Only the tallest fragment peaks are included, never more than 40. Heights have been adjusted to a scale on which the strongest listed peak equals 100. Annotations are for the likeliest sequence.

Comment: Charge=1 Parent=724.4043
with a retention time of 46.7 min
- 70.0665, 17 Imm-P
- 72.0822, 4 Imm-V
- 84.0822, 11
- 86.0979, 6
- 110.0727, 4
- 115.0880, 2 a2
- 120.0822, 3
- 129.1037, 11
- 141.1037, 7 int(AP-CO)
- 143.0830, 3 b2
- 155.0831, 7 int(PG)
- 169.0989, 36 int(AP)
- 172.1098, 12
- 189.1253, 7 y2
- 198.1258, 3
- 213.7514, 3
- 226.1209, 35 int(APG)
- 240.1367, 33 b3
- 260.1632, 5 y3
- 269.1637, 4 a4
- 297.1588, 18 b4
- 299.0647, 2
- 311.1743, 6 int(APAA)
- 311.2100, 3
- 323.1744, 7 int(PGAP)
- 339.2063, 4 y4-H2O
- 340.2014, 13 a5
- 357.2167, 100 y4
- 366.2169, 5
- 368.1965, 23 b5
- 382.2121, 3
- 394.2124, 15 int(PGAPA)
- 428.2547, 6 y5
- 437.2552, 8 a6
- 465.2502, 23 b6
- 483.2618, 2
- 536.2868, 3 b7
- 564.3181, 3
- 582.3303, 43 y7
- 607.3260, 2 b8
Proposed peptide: AAPGAPAAV, very high, 98%
Modifications: none; Chemical formula: C32H53N9O10; Calculated mass: 723.3915 Da; Precursor error: +7.6 ppm; Explained intensity: 86%; Bond coverage: 7 of 8; Protein: Tumor suppressor ARF (CDKN2A, Q8N726); Protein's organism: Homo sapiens; Neutral mass: 723.397 Da

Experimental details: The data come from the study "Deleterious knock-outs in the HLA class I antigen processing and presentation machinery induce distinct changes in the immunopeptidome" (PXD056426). Sample from Homo sapiens. Sample details: strain: HAP1; material: cultured cells; extract: HLA class I immunopeptides (W6/32 immunoprecipitation). The analysis was done without digesting the sample with a protease. Mass spectrometer Q Exactive HF, fragmentation HCD.